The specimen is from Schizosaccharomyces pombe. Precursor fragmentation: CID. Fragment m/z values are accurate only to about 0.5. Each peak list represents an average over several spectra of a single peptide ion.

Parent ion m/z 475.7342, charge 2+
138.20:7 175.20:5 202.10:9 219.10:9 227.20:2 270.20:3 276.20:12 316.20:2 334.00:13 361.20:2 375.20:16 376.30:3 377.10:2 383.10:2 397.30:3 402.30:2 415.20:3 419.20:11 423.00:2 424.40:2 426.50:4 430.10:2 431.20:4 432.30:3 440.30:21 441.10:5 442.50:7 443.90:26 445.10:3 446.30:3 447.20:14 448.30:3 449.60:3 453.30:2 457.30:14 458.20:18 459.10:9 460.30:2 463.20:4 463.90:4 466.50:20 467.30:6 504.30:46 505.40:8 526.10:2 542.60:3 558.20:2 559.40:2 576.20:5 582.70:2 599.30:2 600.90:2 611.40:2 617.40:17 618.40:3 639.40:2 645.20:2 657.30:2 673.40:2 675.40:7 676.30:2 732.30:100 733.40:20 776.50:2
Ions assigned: 175.20: y1, 276.20: y2, 375.20: y3, 504.30: y4, 617.40: y5, 732.30: y6, 440.30: y7++, 219.10: b2, 334.00: b3, 447.20: b4, 576.20: b5, 675.40: b6, 599.30: y5-H2O, 657.30: b6-H2O, 419.20: a4, 466.50: precursor-H2O++, 376.30: y3 isotope, 448.30: b4 isotope, 505.40: y4 isotope, 618.40: y5 isotope, 676.30: b6 isotope, 733.40: y6 isotope
Proposed peptide: AM(ox)DIEVTR, 0.99
Modifications: oxidation on M2; Calculated monoisotopic mass: 949.4539 Da; Explained intensity: 66%; Cleavages seen: 7 of 7